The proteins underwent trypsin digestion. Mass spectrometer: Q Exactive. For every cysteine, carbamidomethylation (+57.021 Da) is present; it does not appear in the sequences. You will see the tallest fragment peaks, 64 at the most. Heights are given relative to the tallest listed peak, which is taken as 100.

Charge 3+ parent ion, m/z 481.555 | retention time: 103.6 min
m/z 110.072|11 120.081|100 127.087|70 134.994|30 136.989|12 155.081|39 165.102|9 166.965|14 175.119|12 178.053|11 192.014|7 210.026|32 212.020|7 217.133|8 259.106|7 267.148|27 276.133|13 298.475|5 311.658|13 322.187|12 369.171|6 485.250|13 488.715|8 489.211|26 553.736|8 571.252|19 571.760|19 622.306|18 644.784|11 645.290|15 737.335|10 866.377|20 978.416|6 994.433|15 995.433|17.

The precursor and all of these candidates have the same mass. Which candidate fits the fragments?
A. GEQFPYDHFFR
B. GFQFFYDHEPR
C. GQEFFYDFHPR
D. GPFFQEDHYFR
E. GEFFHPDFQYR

D, sequence GPFFQEDHYFR. b and y ions with a match: 2 for A, 1 for B, 1 for C, 12 for D and 2 for E.

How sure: 0.99
Identified fragments: 110.07 (imm(H)), 120.08 (imm(F)), 127.09 (a2), 155.08 (b2), 175.12 (y1), 276.13 (FQ internal), 311.66 (y4 2+), 322.19 (y2), 369.17 (y5 2+), 485.25 (y3), 488.72 (y7-H2O 2+), 489.21 (y7-NH3 2+), 571.25 (y8 2+), 622.31 (y4), 644.78 (y9 2+), 645.29 (y9 2+ isotope), 737.34 (y5), 866.38 (y6), 994.43 (y7), 995.43 (y7 isotope)